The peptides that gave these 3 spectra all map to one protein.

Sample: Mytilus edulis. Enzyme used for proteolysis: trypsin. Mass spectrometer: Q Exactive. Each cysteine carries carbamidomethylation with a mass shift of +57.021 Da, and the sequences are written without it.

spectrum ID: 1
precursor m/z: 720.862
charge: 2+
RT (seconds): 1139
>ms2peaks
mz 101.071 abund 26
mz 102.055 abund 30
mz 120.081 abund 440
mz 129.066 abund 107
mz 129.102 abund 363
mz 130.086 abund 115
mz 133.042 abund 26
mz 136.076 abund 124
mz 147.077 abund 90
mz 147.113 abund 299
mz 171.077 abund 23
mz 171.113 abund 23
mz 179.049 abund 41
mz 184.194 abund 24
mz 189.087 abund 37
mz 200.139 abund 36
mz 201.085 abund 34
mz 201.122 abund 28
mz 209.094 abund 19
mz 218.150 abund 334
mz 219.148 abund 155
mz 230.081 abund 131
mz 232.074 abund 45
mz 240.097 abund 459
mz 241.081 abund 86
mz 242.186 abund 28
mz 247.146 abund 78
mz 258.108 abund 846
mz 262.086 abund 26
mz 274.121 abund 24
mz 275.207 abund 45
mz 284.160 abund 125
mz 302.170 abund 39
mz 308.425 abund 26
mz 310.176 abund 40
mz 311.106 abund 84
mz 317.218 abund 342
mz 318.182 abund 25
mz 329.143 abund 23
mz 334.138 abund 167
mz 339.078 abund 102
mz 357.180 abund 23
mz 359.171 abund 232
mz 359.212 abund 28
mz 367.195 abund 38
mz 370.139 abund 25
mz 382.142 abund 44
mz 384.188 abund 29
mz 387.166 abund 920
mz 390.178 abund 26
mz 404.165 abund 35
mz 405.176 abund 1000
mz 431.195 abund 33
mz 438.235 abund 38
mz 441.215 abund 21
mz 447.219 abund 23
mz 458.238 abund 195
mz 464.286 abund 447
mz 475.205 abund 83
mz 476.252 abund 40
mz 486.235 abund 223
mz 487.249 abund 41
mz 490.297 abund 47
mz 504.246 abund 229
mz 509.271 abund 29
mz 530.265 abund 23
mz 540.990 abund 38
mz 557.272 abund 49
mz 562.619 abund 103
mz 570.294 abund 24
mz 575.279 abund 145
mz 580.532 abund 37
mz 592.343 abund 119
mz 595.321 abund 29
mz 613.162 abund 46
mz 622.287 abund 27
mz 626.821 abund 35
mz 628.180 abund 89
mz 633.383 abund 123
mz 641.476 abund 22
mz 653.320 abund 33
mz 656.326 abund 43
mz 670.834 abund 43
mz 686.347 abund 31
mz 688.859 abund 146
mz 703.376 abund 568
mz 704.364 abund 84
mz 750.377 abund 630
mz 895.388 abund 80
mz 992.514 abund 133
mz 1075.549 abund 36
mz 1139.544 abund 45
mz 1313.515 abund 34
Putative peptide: TSLM[Oxidation]NKPGSAAGYK 99%
Peak assignments: 147.11: y1; 310.18: y2; 367.20: y3; 438.24: y4; 509.27: y5; 653.32: y7; 750.38: y8; 992.51: y10; 1139.54: y11; 626.82: y12^2; 189.09: b2; 302.17: b3; 129.10: y1-18; 130.09: y1-17; 1075.55: y11-64; 171.08: b2-18; 284.16: b3-18; 431.20: b4-18; 557.27: b12-18^2; 688.86: prec-64^2; 136.08: immonium Y

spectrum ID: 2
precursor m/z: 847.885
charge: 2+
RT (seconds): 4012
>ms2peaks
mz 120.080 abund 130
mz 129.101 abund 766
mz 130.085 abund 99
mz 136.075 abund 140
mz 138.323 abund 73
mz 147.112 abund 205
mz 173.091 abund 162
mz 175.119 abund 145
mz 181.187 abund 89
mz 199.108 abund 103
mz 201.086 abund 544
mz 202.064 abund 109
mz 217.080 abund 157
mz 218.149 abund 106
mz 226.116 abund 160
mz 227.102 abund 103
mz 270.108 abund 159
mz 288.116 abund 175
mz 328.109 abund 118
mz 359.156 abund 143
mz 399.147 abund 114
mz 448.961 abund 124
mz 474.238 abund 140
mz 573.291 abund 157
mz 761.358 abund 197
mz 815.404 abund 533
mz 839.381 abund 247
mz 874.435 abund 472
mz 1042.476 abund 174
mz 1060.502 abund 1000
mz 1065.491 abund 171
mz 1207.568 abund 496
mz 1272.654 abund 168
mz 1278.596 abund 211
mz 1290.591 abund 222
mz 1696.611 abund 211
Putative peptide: AESEAFGELGMTTHSK 99%
Peak assignments: 147.11: y1; 573.29: y5; 761.36: y7; 874.44: y8; 1060.50: y10; 1207.57: y11; 1278.60: y12; 201.09: b2; 288.12: b3; 129.10: y1-18; 130.09: y1-17; 1042.48: y10-18; 270.11: b3-18; 399.15: b4-18; 173.09: a2; 839.38: prec-17^2; 217.08: ES internal; 120.08: immonium F

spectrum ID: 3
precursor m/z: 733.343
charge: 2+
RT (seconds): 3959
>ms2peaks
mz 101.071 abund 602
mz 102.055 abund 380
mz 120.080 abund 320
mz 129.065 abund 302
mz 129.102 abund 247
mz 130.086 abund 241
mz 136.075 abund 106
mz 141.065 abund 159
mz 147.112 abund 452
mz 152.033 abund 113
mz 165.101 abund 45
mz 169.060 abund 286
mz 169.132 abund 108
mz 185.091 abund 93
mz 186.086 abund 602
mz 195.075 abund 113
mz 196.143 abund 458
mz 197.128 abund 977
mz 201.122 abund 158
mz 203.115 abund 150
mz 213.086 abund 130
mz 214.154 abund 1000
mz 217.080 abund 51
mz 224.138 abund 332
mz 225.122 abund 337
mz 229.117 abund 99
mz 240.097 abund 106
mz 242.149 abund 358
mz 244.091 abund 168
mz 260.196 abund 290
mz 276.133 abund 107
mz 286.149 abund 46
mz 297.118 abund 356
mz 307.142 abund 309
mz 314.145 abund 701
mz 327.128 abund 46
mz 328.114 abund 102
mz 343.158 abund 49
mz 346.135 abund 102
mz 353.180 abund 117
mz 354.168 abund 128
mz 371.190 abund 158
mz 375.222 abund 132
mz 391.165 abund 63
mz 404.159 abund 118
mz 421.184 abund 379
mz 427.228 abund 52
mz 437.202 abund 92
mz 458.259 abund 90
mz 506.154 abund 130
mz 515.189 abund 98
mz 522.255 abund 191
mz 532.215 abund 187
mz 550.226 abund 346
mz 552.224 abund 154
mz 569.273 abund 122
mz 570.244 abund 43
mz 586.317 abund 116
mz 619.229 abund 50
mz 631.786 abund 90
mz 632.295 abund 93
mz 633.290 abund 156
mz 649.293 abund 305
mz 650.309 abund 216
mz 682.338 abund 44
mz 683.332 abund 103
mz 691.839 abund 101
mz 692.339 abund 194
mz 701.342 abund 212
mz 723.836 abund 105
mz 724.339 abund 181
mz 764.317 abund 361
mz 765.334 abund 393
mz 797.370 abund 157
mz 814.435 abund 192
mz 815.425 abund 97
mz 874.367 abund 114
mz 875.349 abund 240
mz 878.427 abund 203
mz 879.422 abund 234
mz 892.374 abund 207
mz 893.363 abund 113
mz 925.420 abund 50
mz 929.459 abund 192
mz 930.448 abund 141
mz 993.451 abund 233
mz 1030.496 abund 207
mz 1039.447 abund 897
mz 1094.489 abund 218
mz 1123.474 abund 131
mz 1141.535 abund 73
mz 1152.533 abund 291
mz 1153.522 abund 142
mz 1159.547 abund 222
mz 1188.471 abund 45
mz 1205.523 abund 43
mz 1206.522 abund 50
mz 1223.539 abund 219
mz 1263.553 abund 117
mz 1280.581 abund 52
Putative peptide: GQQIFQDVENCK 99%
Peak assignments: 147.11: y1; 307.14: y2; 421.18: y3; 550.23: y4; 649.29: y5; 764.32: y6; 892.37: y7; 1039.45: y8; 1152.53: y9; 1280.58: y10; 186.09: b2; 314.15: b3; 427.23: b4; 129.10: y1-18; 130.09: y1-17; 404.16: y3-17; 532.22: y4-18; 874.37: y7-18; 875.35: y7-17; 1263.55: y10-17; 631.79: y10-18^2; 169.06: b2-17; 297.12: b3-17; 286.15: a3; 724.34: prec-18^2; 343.16: QDV internal; 101.07: immonium Q; 102.06: immonium E; 120.08: immonium F

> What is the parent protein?
enoyl-CoA hydratase (MEDL_21747, A0A8S3RDS9).

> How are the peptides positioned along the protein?
GQQIFQDVENCK (122-133), TSLMNKPGSAAGYK (309-322), AESEAFGELGMTTHSK (323-338).

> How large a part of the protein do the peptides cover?
Sequence coverage is 6% (42 of 722 residues).